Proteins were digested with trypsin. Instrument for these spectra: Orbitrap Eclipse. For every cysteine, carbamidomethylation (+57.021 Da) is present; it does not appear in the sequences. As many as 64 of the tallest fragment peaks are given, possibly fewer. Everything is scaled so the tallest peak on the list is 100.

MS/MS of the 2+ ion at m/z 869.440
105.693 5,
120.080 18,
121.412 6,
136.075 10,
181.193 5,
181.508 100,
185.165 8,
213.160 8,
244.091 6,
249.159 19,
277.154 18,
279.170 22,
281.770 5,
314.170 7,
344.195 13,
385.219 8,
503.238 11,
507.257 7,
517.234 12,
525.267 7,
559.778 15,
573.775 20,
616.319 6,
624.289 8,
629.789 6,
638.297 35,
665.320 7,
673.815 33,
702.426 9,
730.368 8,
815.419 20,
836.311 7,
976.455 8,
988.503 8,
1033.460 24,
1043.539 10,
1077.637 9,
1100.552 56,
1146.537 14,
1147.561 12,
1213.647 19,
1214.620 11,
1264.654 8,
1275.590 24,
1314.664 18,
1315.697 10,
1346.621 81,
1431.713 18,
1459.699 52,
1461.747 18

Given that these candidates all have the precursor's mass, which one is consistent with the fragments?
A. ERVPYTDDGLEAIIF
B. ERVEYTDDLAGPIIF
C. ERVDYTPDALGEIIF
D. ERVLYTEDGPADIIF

A

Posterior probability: 99%
Annotation: [(120.080, "imm. F"), (136.075, "imm. Y"), (279.170, "y2"), (314.170, "int LEA"), (385.219, "b3"), (517.234, "b9++"), (573.775, "b10++"), (629.789, "b11-NH3++"), (638.297, "b11++"), (673.815, "b12++"), (730.368, "b13++"), (1033.460, "b9"), (1146.537, "b10"), (1275.590, "b11"), (1346.621, "b12"), (1431.713, "a13"), (1459.699, "b13")]